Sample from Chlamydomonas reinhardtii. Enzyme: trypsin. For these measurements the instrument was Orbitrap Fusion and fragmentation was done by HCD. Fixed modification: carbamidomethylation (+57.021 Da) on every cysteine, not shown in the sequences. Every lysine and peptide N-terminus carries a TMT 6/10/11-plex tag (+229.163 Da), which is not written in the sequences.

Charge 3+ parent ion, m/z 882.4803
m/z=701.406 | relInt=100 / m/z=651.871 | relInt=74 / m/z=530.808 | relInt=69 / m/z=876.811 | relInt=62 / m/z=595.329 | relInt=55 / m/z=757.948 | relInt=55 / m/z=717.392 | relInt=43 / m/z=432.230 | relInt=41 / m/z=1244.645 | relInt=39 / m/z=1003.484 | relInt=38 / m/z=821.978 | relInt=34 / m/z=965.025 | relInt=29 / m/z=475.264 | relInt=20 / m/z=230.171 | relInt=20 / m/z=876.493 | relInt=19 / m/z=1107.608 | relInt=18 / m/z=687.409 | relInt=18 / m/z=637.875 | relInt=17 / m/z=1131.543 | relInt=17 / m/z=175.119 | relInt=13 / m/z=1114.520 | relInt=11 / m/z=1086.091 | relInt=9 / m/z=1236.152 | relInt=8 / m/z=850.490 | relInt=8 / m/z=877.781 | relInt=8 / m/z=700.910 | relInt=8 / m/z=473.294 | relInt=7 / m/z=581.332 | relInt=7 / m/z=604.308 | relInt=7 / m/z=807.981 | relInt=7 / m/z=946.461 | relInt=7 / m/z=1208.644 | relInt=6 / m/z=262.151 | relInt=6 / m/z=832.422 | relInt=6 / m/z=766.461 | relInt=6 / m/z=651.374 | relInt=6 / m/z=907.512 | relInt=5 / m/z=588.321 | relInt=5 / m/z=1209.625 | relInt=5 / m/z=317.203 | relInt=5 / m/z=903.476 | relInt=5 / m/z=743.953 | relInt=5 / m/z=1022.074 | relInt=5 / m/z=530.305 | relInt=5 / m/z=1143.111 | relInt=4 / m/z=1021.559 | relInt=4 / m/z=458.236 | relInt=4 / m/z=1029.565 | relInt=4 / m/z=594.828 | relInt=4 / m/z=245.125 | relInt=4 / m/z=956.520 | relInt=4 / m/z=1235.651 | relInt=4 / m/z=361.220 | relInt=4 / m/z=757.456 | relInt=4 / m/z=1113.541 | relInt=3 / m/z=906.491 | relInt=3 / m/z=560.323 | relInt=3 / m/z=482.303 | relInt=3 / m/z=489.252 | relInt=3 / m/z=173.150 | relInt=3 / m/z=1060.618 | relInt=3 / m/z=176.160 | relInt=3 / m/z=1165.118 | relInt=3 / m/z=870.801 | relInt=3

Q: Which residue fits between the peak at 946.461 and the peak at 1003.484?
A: That is a gap of 57.023, so it matches glycine (G) (residue mass 57.021).

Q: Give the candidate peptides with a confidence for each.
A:
#1 SDGVKDELVLQGNDLENVSR - near certain, 99%

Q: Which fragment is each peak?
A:
y1	175.12
whole tag	230.17
y2-NH3	245.13
y2	262.15
b1	317.20
y3	361.22
b2	432.23
y4-NH3	458.24
b5^2+	473.29
y4	475.26
b3	489.25
b6^2+	530.81
a4	560.32
b4	588.32
b7^2+	595.33
y5	604.31
b8^2+	651.87
b9^2+	701.41
y6	717.39
b10^2+	757.95
b11^2+	821.98
y7	832.42
b12^2+	850.49
precursor-NH3^3+	876.81
b13^2+	907.51
y8	946.46
b14-NH3^2+	956.52
b14^2+	965.03
y9	1003.48
b15^2+	1021.56
y16^2+	1029.57
b16^2+	1086.09
y18^2+	1107.61
y10-H2O	1113.54
y10-NH3	1114.52
y10	1131.54
b17^2+	1143.11
y19^2+	1165.12
b19^2+	1236.15

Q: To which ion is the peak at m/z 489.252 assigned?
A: What appears at m/z 489.252 is b3, namely the first 3 residues (SDG), charge 1+.

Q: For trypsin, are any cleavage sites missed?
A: Cleavage was missed after K5, for a total of 1.